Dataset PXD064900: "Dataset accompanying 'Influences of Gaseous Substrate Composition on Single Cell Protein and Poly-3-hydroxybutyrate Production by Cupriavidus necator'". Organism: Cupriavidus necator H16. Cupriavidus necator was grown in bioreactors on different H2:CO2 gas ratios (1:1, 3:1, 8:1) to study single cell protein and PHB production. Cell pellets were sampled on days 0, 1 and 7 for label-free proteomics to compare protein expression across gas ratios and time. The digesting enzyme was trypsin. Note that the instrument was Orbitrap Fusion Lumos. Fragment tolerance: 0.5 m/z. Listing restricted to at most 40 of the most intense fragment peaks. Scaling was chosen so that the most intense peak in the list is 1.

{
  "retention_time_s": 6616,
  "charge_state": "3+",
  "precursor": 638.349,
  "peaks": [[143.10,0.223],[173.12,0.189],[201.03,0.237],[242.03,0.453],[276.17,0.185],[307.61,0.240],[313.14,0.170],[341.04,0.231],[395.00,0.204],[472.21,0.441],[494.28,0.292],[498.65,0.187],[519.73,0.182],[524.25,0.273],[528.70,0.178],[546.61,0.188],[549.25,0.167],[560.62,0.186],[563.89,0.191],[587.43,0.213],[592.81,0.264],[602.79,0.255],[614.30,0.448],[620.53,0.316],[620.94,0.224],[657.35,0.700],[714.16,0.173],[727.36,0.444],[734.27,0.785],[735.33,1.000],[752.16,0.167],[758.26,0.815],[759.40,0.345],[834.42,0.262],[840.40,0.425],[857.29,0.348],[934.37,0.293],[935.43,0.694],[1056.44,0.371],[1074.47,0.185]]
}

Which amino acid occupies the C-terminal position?
Lysine, written K.

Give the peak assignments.
276.17 → y2 +EK
472.21 → y4 +PV
758.26 → y7 +TGQ
857.29 → y8 +V
614.30 → b5
307.61 → b5^2
727.36 → b6 +I
840.40 → b7 +L
1056.44 → b9 +SE
519.73 → b9-H2O^2
657.35 → y6 or b12^2
759.40 → y7+i

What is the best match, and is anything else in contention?
* ERLNTILSEVTGQPVEK (confidence 99%)